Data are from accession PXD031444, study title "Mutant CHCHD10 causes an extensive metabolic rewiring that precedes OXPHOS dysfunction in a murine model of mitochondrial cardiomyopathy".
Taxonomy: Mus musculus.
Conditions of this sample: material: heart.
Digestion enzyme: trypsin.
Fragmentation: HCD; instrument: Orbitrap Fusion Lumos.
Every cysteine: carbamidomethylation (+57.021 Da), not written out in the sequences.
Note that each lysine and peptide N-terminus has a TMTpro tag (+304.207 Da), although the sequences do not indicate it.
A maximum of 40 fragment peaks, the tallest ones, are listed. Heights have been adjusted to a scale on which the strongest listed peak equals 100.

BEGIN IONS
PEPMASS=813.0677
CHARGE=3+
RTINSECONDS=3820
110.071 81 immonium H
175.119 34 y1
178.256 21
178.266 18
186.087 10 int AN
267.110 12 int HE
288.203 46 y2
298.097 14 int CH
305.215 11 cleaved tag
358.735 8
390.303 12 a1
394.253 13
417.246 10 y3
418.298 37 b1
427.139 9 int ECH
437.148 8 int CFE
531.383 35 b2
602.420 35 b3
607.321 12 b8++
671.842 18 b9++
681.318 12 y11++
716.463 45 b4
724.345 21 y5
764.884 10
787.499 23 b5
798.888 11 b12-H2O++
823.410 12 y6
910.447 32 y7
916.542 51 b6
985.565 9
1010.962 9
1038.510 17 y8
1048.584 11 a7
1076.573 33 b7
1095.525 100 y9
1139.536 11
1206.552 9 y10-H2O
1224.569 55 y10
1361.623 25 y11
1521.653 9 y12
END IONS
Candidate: LLANAECHEGQSVCFEIR
Confidence: very strong
Modifications: only the fixed ones
Calculated monoisotopic mass: 2436.1851 Da
Mass error: -1.6 ppm
Cleavages seen: 16 of 17
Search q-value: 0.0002
From protein: Titin (Ttn, A2ASS6)
Species: Mus musculus
Neutral mass: 2436.181 Da
Order taken from the database: C14-F15